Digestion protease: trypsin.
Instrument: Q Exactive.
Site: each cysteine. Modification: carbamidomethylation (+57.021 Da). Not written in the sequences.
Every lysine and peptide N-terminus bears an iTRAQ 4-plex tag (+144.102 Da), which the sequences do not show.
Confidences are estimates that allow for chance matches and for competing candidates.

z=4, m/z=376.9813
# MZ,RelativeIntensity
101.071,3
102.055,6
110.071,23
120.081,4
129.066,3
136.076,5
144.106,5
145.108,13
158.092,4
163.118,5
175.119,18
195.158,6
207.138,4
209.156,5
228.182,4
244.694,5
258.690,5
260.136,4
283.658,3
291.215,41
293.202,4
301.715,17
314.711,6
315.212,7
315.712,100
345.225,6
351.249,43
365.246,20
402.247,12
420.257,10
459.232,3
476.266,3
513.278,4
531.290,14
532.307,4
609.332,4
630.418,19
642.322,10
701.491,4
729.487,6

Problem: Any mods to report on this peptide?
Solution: Negative.

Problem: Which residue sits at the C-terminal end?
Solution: Lysine, i.e. K.

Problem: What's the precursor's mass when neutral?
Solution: Taking the proton mass 1.00728 off the m/z and then multiplying by 4 gives 1503.896 Da.

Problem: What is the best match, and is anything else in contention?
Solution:
- KVNVVEQEK - confident

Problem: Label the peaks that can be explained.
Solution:
m/z 315.712: b3++
m/z 291.215: y1
m/z 365.246: b4++
m/z 630.418: b3
m/z 531.290: y3-NH3
m/z 145.108: intact tag
m/z 402.247: y2-H2O
m/z 420.257: y2
m/z 102.055: E immonium
m/z 729.487: b4
m/z 258.690: b2++
m/z 209.156: b1++
m/z 701.491: a4
m/z 101.071: Q immonium

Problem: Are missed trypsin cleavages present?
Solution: Missed after K1; count 1.

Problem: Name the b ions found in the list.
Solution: b1, b2, b3 and b4.

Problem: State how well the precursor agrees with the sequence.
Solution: The m/z should be 376.9819 in theory, so the error is -1.7 ppm.